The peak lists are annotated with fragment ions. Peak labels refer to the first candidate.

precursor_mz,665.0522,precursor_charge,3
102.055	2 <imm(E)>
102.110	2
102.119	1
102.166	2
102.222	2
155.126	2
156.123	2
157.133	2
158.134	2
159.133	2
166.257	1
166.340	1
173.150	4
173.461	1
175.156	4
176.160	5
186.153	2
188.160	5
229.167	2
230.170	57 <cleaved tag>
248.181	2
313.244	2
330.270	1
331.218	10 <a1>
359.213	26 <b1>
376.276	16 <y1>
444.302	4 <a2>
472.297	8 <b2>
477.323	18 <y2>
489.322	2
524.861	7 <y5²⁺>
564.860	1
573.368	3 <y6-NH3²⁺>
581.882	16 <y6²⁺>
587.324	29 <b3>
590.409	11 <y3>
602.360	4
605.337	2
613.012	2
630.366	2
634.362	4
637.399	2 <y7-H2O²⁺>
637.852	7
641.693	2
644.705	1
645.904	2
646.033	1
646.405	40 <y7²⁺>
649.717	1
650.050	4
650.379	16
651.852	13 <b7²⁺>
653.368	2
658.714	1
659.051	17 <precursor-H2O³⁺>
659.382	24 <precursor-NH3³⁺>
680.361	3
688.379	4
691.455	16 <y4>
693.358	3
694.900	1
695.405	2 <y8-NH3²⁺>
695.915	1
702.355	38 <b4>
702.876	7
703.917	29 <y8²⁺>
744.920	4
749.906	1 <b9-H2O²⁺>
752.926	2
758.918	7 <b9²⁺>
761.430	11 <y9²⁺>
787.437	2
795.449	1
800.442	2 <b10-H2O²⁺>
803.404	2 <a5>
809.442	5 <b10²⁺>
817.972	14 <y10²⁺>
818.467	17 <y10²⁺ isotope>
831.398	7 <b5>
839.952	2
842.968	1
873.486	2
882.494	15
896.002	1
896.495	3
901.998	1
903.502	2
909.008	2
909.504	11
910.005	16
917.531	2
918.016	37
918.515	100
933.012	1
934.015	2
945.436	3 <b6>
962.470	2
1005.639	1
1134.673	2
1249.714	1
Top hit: (+229.16)-EIDDENK(+229.16)TLTK(+229.16)
Certainty: 99%
Modified residues: a TMT 6/10/11-plex tag on the N-terminus, a TMT 6/10/11-plex tag on K7 and a TMT 6/10/11-plex tag on K11
Chemical formula: C78[13C]12H152N17[15N]3O29
Precursor error: -0.0 ppm
Intensity explained: 58%
Backbone bonds with an ion: 10 of 10
Measured neutral mass: 1992.135 Da
Stretches of unproven order: none

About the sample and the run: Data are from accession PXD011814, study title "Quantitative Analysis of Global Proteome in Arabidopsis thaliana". Species of origin: Arabidopsis thaliana. Digest: trypsin. Run on Q Exactive, fragmented with HCD.